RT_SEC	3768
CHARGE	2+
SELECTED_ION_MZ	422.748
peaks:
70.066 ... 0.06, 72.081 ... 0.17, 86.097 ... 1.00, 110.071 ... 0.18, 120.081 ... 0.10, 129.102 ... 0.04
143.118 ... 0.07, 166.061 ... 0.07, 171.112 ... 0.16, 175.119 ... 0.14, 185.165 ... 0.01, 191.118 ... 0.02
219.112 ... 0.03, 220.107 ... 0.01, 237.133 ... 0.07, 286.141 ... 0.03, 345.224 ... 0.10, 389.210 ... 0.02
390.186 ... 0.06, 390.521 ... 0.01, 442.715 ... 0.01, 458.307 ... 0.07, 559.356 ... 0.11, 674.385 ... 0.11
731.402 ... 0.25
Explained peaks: {"175.119": "y1", "345.224": "y3", "458.307": "y4", "559.356": "y5", "674.385": "y6", "731.402": "y7", "171.112": "b2", "286.141": "b3", "143.118": "a2", "72.081": "imm V", "86.097": "imm L/I"}
Possible identities:
#1 LGDTIVAR: firm, 99%
Matched intensity: 76%; Bond coverage: 6 of 7; Order taken from the database: V6-A7

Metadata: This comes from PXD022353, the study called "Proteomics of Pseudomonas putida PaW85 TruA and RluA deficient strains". The sample analysed here came from Pseudomonas putida KT2440. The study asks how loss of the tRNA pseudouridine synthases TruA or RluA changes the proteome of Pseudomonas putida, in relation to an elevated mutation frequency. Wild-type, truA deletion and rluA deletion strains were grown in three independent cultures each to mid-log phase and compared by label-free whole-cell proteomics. Proteins were digested with trypsin. Instrument used: LTQ Orbitrap XL.